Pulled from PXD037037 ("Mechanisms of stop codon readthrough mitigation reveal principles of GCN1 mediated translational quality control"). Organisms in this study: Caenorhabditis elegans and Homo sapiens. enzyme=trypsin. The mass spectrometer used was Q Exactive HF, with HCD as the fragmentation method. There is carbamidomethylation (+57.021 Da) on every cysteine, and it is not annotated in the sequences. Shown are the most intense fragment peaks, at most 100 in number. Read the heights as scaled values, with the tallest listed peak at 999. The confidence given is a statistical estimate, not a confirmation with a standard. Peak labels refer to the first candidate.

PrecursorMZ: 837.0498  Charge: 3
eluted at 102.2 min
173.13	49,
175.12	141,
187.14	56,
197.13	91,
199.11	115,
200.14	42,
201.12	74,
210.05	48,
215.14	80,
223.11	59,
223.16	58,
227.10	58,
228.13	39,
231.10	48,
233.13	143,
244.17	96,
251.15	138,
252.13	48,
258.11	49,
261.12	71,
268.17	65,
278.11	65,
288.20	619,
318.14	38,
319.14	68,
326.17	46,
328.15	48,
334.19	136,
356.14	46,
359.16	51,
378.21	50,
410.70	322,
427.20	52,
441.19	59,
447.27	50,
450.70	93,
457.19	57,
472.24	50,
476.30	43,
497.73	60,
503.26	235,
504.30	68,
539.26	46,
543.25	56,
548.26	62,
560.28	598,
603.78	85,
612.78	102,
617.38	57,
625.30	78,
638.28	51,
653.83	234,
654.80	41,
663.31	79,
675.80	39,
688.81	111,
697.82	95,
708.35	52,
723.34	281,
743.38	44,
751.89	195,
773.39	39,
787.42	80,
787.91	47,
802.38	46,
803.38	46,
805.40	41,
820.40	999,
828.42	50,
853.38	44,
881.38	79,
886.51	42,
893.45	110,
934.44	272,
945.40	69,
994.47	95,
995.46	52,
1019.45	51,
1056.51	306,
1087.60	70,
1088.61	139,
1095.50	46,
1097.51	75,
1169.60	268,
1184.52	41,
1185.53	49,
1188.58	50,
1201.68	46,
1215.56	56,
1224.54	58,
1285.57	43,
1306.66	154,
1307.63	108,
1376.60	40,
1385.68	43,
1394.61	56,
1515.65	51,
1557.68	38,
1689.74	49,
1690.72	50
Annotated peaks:
y1: 175.12
y5: 503.26
y5 2+: 252.13
y6: 560.28
y7: 723.34
y8: 820.40
y8 2+: 410.70
y9: 934.44
y10: 1097.51
y11: 1184.52
y12: 1285.57
b2: 199.11
b3: 328.15
b4: 457.19
b7: 881.38
b7 2+: 441.19
b8: 994.47
b8 2+: 497.73
b9: 1095.50
b9 2+: 548.26
b10: 1224.54
b10 2+: 612.78
b11 2+: 663.31
b14: 1689.74
y6-NH3: 543.25
y8-H2O: 802.38
y8-NH3: 803.38
b9-H2O 2+: 539.26
b10-H2O 2+: 603.78
b12-H2O: 1394.61
b12-H2O 2+: 697.82
b13-H2O: 1557.68
a7: 853.38
internal-LT-CO: 187.14
internal-LT-H2O: 197.13
internal-LT: 215.14
internal-HL-CO: 223.16
internal-PE: 227.10
internal-ET: 231.10
internal-PY-CO: 233.13
internal-HL: 251.15
internal-PY: 261.12
internal-YN: 278.11
internal-PYG: 318.14
internal-PEE: 356.14
y11 13C: 1185.53
Interpretation: TPEETWHLTETSYNPYGPSSGR (prob. 99%)
Precursor error: +3.3 ppm
Source protein: ABC transporter ced-7 (ced-7, P34358)
Protein positions: 179-200
Residues whose order the peaks leave open: T1-P2, T5-H7, P18-G21